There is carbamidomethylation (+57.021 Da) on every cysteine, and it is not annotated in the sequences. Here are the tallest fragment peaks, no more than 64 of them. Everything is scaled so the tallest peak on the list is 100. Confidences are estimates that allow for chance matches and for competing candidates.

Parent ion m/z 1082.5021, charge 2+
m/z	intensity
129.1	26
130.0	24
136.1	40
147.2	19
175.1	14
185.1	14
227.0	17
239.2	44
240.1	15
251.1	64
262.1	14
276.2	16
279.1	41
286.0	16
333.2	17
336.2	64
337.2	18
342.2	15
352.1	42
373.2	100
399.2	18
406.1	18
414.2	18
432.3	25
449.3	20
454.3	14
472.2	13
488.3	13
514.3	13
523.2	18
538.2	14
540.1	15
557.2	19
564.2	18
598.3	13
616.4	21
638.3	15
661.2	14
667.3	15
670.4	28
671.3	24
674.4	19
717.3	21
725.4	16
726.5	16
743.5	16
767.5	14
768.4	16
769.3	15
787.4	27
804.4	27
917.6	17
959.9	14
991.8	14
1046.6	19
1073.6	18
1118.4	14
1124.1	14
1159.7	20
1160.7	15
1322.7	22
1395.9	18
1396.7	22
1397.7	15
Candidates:
* DYGLDDYYLELSTKDPEK: 99%
Precursor mass error: +0.0 ppm
Bonds covered: 16 of 17
Taxon: Mycolicibacterium smegmatis
Measured neutral mass: 2162.990 Da
Peaks accounted for: 373.2 (y3), 336.2 (b3), 251.1 (a2), 279.1 (b2), 136.1 (Y immonium), 804.4 (y7), 787.4 (y7-NH3), 129.1 (y1-H2O), 1322.7 (y11), 616.4 (y5), 717.3 (y6), 449.3 (b4), 1159.7 (y10), 1046.6 (y9), 147.2 (y1), 1073.6 (prec-H2O^2), 564.2 (b5), 917.6 (y8), 276.2 (y2), 743.5 (y12^2), 1160.7 (y10 isotope), 661.2 (b6-H2O), 1118.4 (b9), 488.3 (y4)

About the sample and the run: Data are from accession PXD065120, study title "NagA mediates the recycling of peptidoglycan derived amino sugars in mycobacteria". This sample is of Mycolicibacterium smegmatis origin. The sample: material: whole cells; medium: Middlebrook 7H9; time: mid-exponential phase (OD600 0.8); genotype: nagA deletion mutant. Digestion protease: trypsin. What were the spectra measured on? Orbitrap Fusion. The fragment scans are low resolution (about ±0.5 m/z).